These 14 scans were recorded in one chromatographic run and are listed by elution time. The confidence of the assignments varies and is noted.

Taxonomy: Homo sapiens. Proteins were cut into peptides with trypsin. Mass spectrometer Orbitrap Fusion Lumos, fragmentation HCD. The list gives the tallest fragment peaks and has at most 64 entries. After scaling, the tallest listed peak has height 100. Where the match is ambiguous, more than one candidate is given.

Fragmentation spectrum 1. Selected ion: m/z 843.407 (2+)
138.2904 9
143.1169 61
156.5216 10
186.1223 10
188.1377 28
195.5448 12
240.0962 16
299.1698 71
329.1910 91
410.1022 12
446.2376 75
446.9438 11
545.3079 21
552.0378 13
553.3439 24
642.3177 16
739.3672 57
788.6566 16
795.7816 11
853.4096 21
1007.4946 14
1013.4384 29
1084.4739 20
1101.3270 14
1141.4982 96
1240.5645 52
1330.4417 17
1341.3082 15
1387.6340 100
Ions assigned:
- y3 +PGR, 329.1910
- y6 +PTD, 642.3177
- y7 +P, 739.3672
- y8 +N, 853.4096
- y9 +C[Carbamidomethyl], 1013.4384
- y10 +A, 1084.4739
- y11 +G, 1141.4982
- y12 +V, 1240.5645
- y13 +F, 1387.6340
- b2 +[Carbamidomethyl]-IQ, 299.1698
- b3 +F, 446.2376
- b4 +V, 545.3079
- a1, 143.1169
Best match: [Carbamidomethyl]-IQFVGAC[Carbamidomethyl]NPPTDPGR, fair

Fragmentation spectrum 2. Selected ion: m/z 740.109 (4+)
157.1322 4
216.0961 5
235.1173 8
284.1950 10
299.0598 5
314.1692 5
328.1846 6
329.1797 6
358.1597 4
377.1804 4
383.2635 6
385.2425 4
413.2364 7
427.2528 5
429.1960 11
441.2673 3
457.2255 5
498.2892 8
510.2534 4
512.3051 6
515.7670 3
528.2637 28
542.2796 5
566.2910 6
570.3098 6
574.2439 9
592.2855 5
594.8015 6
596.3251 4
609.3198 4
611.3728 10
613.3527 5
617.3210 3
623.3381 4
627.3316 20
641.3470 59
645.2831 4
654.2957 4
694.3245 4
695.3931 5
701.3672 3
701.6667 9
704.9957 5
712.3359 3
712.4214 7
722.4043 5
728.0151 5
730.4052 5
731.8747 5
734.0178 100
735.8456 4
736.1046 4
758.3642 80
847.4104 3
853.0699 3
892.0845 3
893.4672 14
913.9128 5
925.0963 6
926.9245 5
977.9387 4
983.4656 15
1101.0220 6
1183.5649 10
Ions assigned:
- y5, 617.3210
- y6 +L, 730.4052
- y7 +Y, 893.4672
- y8^2 +H, 515.7670
- y9^2 +T, 566.2910
- y14^2, 926.9245
- y15^2 +L, 983.4656
- y16^3 +H, 701.6667
- y17^3 +P, 734.0178
- y20^3 +KND, 853.0699
- y22^3 +TD, 925.0963
- b7, 758.3642
- b15^2, 913.9128
- a2, 157.1322
- precursor-NH3^4, 735.8456
- internal PH, 235.1173
Best match: LATDKNDPHLC[Carbamidomethyl]DFIE[Carbamidomethyl]THYLNEQVK, speculative; or LATDKNDPHLC[Carbamidomethyl]D[Carbamidomethyl]FIETHYLNEQVK, speculative
These differ only in where the modification sits.

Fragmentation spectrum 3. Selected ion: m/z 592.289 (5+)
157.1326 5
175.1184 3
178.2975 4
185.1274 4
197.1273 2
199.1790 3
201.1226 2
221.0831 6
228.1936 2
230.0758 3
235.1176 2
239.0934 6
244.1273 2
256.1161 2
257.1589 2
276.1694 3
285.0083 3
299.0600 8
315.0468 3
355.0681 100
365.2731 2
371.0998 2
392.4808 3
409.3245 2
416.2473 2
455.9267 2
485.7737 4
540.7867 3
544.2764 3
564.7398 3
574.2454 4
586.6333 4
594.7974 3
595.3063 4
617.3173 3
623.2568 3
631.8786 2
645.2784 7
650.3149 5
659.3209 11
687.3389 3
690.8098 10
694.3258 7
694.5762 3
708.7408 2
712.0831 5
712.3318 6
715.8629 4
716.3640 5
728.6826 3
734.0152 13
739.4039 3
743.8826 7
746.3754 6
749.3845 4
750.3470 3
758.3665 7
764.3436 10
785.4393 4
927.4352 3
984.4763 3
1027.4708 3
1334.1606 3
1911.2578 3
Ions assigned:
- y5, 617.3173
- y8^2 +H[Carbamidomethyl]YL, 544.2764
- y9^2 +T, 594.7974
- y10^2 +E, 659.3209
- y11^2 +I, 715.8629
- y17^3, 734.0152
- b2 +LA, 185.1274
- b7, 758.3665
- b12^2, 690.8098
- b13^2 +F, 764.3436
- y10-H2O^2, 650.3149
- a2, 157.1326
- internal PHLC[Carbamidomethyl]D, 623.2568
- y11^2+i, 716.3640
Best match: LATDKNDPHLC[Carbamidomethyl]DFIETH[Carbamidomethyl]YLNEQVK, speculative

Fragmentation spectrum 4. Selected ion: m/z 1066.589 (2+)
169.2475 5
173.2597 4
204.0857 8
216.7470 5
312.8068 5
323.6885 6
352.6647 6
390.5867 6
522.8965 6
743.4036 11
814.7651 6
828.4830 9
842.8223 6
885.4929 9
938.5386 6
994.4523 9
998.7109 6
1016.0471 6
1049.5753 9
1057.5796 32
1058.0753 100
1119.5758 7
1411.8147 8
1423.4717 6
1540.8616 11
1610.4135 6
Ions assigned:
- y8, 828.4830
- y13, 1411.8147
- y14 +E, 1540.8616
- y17^2 +VHV, 938.5386
- b10, 1119.5758
- precursor-H2O^2, 1057.5796
- precursor-NH3^2, 1058.0753
Best match: QQVHVELDVAK[Carbamidomethyl]PDLTAALK, speculative; or QQVHVELDVAKPD[Carbamidomethyl]LTAALK, speculative
These differ only in where the modification sits.

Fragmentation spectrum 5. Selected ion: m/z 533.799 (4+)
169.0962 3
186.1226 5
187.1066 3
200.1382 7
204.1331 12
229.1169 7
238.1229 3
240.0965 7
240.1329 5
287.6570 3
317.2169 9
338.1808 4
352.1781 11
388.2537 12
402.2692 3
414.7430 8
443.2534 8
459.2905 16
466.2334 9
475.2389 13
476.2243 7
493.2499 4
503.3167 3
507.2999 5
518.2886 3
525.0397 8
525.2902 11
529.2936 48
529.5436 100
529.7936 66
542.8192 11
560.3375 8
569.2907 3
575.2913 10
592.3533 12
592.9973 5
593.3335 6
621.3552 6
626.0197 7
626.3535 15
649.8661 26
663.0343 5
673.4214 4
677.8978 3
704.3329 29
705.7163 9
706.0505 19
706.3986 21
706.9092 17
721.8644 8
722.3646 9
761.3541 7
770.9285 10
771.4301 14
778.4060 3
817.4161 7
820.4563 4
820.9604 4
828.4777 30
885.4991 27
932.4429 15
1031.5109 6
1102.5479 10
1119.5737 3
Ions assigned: -
Best match: unassigned

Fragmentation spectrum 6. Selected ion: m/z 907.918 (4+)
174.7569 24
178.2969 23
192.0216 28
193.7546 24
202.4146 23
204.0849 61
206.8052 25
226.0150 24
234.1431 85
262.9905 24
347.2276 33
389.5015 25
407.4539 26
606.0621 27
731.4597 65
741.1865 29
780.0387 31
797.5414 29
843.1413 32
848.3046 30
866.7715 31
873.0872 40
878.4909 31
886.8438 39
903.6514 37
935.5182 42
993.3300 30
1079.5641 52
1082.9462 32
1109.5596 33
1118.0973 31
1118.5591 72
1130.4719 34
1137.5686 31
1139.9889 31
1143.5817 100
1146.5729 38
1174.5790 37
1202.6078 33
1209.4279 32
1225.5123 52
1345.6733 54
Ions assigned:
- y2 +SK, 234.1431
- y3 +I, 347.2276
- y7, 731.4597
- y8 +M[Oxidation], 878.4909
- y9 +G, 935.5182
- y11 +GS, 1079.5641
- y23^2, 1146.5729
- b9, 1209.4279
- b17^2, 1082.9462
- y22-NH3^2, 1109.5596
- y23-H2O^2, 1137.5686
- b18-H2O^2, 1130.4719
- precursor-NH3^4, 903.6514
Best match: KEC[Carbamidomethyl]ENC[Carbamidomethyl]DC[Carbamidomethyl]LQGFQLTH[Carbamidomethyl]SLGGGTGSGM[Oxidation]GTLLISK, speculative; or [Carbamidomethyl]-KEC[Carbamidomethyl]ENC[Carbamidomethyl]DC[Carbamidomethyl]LQGFQLTHSLGGGTGSGM[Oxidation]GTLLISK, speculative
These differ only in where the modification sits.

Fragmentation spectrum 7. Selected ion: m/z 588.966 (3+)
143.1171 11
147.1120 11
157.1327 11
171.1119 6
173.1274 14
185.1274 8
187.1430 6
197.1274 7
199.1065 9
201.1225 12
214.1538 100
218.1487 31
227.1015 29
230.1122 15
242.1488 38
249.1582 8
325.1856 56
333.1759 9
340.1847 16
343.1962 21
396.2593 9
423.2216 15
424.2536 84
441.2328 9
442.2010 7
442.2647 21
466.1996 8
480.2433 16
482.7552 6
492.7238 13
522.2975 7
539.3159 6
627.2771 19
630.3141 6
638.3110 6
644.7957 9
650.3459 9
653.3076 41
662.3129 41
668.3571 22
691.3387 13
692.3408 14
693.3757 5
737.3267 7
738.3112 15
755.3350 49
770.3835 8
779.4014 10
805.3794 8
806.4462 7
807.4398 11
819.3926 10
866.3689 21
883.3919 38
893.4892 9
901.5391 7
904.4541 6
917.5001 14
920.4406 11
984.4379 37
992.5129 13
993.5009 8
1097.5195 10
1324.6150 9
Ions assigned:
- y1 +K, 147.1120
- y2 +A, 218.1487
- y3 +D, 333.1759
- y4 +F, 480.2433
- y5 +M[Oxidation], 627.2771
- y6 +Q, 755.3350
- y7 +Q, 883.3919
- y7^2, 442.2010
- y8 +T, 984.4379
- y8^2, 492.7238
- y9 +L, 1097.5195
- y11^2 +PE, 662.3129
- b2 +[Carbamidomethyl]-AL, 242.1488
- b3 +T, 343.1962
- b4 +V, 442.2647
- b5 +P, 539.3159
- b6 +E, 668.3571
- y2-NH3, 201.1225
- y6-CH4SO, 691.3387
- y6-H2O, 737.3267
- y6-NH3, 738.3112
- y7-CH4SO, 819.3926
- y7-NH3, 866.3689
- y8-CH4SO, 920.4406
- y11-CH4SO^2, 630.3141
- y11-H2O^2, 653.3076
- b3-H2O, 325.1856
- b4-H2O, 424.2536
- b6-H2O, 650.3459
- a2, 214.1538
- internal VP, 197.1274
- internal PE-CO, 199.1065
- internal PE, 227.1015
- internal TQ, 230.1122
- internal PEL, 340.1847
- internal PELT, 441.2328
Best match: [Carbamidomethyl]-ALTVPELTQQM[Oxidation]FDAK, fair

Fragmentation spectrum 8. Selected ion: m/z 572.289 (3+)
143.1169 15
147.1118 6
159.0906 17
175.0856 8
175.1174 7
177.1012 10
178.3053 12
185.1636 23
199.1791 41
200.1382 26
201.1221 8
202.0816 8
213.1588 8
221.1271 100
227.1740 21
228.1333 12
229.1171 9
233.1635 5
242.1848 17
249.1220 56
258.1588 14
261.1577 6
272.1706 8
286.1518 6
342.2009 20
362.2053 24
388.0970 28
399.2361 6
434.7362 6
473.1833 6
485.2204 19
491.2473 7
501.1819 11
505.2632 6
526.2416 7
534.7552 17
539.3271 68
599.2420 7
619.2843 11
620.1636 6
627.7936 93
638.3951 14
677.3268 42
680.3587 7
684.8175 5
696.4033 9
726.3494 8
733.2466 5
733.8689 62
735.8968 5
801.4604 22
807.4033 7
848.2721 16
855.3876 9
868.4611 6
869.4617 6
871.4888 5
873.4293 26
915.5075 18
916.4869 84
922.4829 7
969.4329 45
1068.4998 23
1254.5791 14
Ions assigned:
- y1 +R, 175.1174
- y5, 726.3494
- y6 +E, 855.3876
- y7 +N, 969.4329
- y7^2, 485.2204
- y8 +V, 1068.4998
- y8^2, 534.7552
- y9 +W, 1254.5791
- y9^2, 627.7936
- y10^2 +V, 677.3268
- y11^2 +L, 733.8689
- y12^2 +F, 807.4033
- b2 +TF, 249.1220
- b3 +L, 362.2053
- y8-NH3^2, 526.2416
- y9-NH3^2, 619.2843
- a2, 221.1271
- internal LV-CO, 185.1636
- internal LV, 213.1588
- internal FL-CO, 233.1635
- internal VW-CO, 258.1588
- internal FL, 261.1577
- internal VW, 286.1518
- internal LVW, 399.2361
- immonium W, 159.0906
Best match: TFLVWVNEEDH[Carbamidomethyl]LR, tentative; or TFLVWVNEE[Carbamidomethyl]DHLR, speculative; or TFLVWVNEED[Carbamidomethyl]HLR, speculative
These differ only in where the modification sits.

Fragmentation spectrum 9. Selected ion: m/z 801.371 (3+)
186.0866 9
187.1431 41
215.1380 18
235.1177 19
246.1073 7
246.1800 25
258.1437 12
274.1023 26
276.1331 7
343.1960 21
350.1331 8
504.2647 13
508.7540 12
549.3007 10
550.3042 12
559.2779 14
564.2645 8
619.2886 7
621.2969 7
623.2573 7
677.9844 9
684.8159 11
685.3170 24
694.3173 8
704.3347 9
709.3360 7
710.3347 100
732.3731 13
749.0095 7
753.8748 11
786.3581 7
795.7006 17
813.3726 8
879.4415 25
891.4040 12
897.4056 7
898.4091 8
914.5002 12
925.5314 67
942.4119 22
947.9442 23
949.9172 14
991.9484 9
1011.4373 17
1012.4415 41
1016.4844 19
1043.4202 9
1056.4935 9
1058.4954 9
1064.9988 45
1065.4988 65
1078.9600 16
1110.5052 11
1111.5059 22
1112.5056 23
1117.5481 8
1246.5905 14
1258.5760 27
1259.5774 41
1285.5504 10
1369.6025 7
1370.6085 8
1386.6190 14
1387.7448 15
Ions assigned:
- y2 +VK, 246.1800
- y4 +EE, 504.2647
- y5 +D, 619.2886
- y6 +L, 732.3731
- y7 +F, 879.4415
- y8^2 +H, 508.7540
- y9 +T, 1117.5481
- y9^2, 559.2779
- y10 +E, 1246.5905
- y12^2 +FL, 753.8748
- y14^2 +C[Carbamidomethyl]D, 891.4040
- y15^2 +L, 947.9442
- y16^3 +H, 677.9844
- y17^2 +P, 1064.9988
- y17^3, 710.3347
- b2 +[Carbamidomethyl]-TD, 274.1023
- b5 +PHL, 621.2969
- b8 +C[Carbamidomethyl]DF, 1043.4202
- b10 +LE, 1285.5504
- b15^2, 949.9172
- b17^2 +EE, 1078.9600
- y17-NH3^2, 1056.4935
- a2, 246.1073
- internal PHLC[Carbamidomethyl]D, 623.2573
- y17^2+i, 1065.4988
Best match: [Carbamidomethyl]-TDPHLC[Carbamidomethyl]DFLETHFLDEEVK, tentative; or TD[Carbamidomethyl]PHLC[Carbamidomethyl]DFLETHFLDEEVK, speculative
These differ only in where the modification sits.

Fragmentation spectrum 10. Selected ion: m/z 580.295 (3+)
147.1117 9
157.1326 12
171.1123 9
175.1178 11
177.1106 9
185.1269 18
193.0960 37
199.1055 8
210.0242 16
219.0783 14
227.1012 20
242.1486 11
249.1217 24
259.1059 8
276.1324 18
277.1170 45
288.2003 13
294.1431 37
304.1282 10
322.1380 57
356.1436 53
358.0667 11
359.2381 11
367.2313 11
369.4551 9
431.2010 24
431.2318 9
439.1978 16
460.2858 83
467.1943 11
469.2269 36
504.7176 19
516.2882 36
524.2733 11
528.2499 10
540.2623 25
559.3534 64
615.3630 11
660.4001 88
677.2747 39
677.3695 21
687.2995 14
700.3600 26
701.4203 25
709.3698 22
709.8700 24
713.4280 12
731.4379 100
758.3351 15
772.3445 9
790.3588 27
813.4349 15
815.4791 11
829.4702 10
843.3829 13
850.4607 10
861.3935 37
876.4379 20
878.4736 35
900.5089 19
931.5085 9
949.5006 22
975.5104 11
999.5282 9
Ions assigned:
- y1 +R, 175.1178
- y2 +L, 288.2003
- y3 +A, 359.2381
- y4 +T, 460.2858
- y5 +V, 559.3534
- y6 +T, 660.4001
- y7 +A, 731.4379
- y8 +M[Oxidation], 878.4736
- y9 +A, 949.5006
- y13^2, 709.3698
- b2 +[Carbamidomethyl]-YT, 322.1380
- b5 +PEE, 677.2747
- b6 +I, 790.3588
- b7 +A, 861.3935
- y7-H2O, 713.4280
- y13-CH4SO^2, 677.3695
- y13-H2O^2, 700.3600
- b2-H2O, 304.1282
- b6-H2O, 772.3445
- b7-H2O, 843.3829
- a1, 193.0960
- a2, 294.1431
- internal IA-CO, 157.1326
- internal TP-CO, 171.1123
- internal IA, 185.1269
- internal TP, 199.1055
- internal AM[Oxidation], 219.0783
- internal PE, 227.1012
- internal PEE, 356.1436
- internal PEEI, 469.2269
- internal PEEIA, 540.2623
- internal PEEIAM[Oxidation], 687.2995
- y13^2+i, 709.8700
Best match: [Carbamidomethyl]-YTPEEIAM[Oxidation]ATVTALR, tentative

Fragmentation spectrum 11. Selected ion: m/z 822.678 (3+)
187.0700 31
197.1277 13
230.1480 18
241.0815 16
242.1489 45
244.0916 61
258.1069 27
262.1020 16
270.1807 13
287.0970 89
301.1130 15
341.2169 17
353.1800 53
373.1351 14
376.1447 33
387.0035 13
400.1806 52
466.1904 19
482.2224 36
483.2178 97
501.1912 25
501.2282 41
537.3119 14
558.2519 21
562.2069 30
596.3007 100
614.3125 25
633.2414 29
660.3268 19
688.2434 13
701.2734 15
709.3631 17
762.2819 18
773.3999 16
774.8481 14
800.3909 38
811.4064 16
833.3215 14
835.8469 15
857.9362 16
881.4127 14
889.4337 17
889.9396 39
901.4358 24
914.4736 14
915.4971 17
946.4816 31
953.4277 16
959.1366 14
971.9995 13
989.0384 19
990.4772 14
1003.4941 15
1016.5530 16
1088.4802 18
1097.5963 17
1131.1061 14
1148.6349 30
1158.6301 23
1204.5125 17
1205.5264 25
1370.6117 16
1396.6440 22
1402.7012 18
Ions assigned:
- y2 +EN, 262.1020
- y4 +GG, 376.1447
- y6 +GE, 562.2069
- y7 +A, 633.2414
- y8 +E, 762.2819
- y9 +A, 833.3215
- b2 +[Carbamidomethyl]-DN, 287.0970
- b3 +L, 400.1806
- b4 +T, 501.2282
- b5 +L, 614.3125
- b6 +W, 800.3909
- b7 +T, 901.4358
- y2-H2O, 244.0916
- y3-H2O, 301.1130
- b4-H2O, 483.2178
- b5-H2O, 596.3007
- internal GE, 187.0700
- internal EAG, 258.1069
- internal GDEA, 373.1351
Best match: [Carbamidomethyl]-DNLTLWTSDTQGDEAEAGEGGEN, fair

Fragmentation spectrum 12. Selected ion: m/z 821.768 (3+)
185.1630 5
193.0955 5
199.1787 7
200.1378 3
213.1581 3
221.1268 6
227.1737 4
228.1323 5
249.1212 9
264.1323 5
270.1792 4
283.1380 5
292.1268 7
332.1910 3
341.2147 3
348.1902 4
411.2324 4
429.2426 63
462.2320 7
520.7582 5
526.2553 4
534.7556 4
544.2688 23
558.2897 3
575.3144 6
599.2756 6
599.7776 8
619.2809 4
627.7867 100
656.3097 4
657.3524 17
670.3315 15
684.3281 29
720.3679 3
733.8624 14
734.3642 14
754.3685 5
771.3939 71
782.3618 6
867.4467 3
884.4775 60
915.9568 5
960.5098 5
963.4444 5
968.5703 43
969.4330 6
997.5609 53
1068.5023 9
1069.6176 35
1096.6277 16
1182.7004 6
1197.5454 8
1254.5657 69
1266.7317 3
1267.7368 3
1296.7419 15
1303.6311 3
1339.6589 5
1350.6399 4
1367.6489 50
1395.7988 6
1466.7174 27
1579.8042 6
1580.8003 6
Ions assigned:
- y3 +NAK, 332.1910
- y4 +P, 429.2426
- y5 +D, 544.2688
- y6 +I, 657.3524
- y7 +N, 771.3939
- y8 +I, 884.4775
- y9 +L, 997.5609
- y10 +V, 1096.6277
- y12 +GL, 1266.7317
- b3 +YAL, 348.1902
- b4 +N, 462.2320
- b5 +H[Carbamidomethyl], 656.3097
- b8 +PDT, 969.4330
- b9 +V, 1068.5023
- b9^2, 534.7556
- b10 +E, 1197.5454
- b10^2, 599.2756
- b11 +G, 1254.5657
- b11^2, 627.7867
- b12 +L, 1367.6489
- b12^2, 684.3281
- b13 +V, 1466.7174
- b13^2, 733.8624
- b14 +L, 1579.8042
- b17^2 +INI, 960.5098
- y2-H2O, 200.1378
- y4-H2O, 411.2324
- y5-H2O, 526.2553
- y7-NH3, 754.3685
- y8-NH3, 867.4467
- a12, 1339.6589
- internal LV-CO, 185.1630
- internal LI-CO, 199.1787
- internal LV, 213.1581
- internal LI, 227.1737
- internal LN, 228.1323
- internal GLV, 270.1792
- internal PNA, 283.1380
- internal LIN, 341.2147
- b10^2+i, 599.7776
- b13^2+i, 734.3642
- y12+i, 1267.7368
- b14+i, 1580.8003
Best match: YALNH[Carbamidomethyl]PDTVEGLVLINIDPNAK, tentative; or [Carbamidomethyl]-YALNHPDTVEGLVLINIDPNAK, speculative
These differ only in where the modification sits.

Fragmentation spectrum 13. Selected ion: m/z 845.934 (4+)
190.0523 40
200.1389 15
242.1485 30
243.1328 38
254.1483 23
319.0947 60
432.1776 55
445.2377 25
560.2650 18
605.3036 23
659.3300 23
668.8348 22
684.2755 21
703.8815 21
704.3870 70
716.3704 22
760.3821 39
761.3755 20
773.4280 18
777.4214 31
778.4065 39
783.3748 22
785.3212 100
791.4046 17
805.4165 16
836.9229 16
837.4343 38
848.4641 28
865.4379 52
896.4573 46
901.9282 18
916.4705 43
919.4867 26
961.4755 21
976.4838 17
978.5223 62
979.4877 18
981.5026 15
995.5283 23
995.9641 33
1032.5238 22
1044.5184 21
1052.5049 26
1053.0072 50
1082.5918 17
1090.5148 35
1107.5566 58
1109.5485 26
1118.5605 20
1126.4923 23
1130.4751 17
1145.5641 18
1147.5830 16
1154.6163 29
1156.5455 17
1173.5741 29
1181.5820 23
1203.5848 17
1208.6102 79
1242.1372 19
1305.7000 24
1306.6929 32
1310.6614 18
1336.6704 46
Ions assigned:
- y5, 445.2377
- y6 +D, 560.2650
- y7 +V, 659.3300
- y8 +T, 760.3821
- y9 +K[Formyl], 916.4705
- y10 +Q, 1044.5184
- y11 +T, 1145.5641
- b7, 783.3748
- b8 +I, 896.4573
- b9 +V, 995.5283
- b11 +EG, 1181.5820
- b19^2, 1032.5238
- b21^2 +TA, 1118.5605
- b27^3, 979.4877
- b10-NH3, 1107.5566
- b21-H2O^2, 1109.5485
Best match: VIHDNFGIVEGLM[Oxidation]TTVHAITATQK[Formyl]TVDGPSGK, tentative

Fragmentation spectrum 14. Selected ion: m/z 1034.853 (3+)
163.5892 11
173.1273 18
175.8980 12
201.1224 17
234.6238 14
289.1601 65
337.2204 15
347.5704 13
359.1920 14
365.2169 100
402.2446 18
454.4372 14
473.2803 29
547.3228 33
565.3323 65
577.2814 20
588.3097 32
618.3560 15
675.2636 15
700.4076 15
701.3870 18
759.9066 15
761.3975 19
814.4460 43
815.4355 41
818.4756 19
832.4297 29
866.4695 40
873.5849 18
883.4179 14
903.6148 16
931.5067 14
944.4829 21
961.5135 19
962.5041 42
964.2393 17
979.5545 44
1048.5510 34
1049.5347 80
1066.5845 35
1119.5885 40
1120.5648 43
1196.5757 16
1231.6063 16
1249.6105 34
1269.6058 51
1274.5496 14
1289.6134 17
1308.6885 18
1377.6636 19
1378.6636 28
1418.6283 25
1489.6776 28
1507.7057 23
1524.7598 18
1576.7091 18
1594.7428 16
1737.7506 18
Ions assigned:
- y2 +NR, 289.1601
- y3 +I, 402.2446
- y4 +A, 473.2803
- y5 +N[Deamidated], 588.3097
- y6 +L, 701.3870
- y7 +N, 815.4355
- y8 +F, 962.5041
- y9 +S, 1049.5347
- y10 +A, 1120.5648
- y11 +E, 1249.6105
- y12 +E, 1378.6636
- y13 +E, 1507.7057
- y14 +S, 1594.7428
- y24^2, 1269.6058
- b2 +TV, 201.1224
- b6, 565.3323
- b9 +PGV, 818.4756
- b11 +TF, 1066.5845
- y11-H2O, 1231.6063
- y13-H2O, 1489.6776
- y14-H2O, 1576.7091
- b6-H2O, 547.3228
- a2, 173.1273
- internal VPPA, 365.2169
Best match: TVPPAVPGVTFLSGGQSEEEASFNLN[Deamidated]AINR, good; or TVPPAVPGVTFLSGGQSEEEASFN[Deamidated]LNAINR, speculative
These differ only in where the modification sits.
Modified residues: deamidation on N26
Theoretical neutral mass: 3101.5306 Da
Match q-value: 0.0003
Protein: Fructose-bisphosphate aldolase C (ALDOC, P09972)
Position in protein: 260-289
Protein's organism: Homo sapiens
Residues whose order the peaks leave open: T1-V2, P3-V6, P7-V9, T10-F11, L12-Q16, N29-R30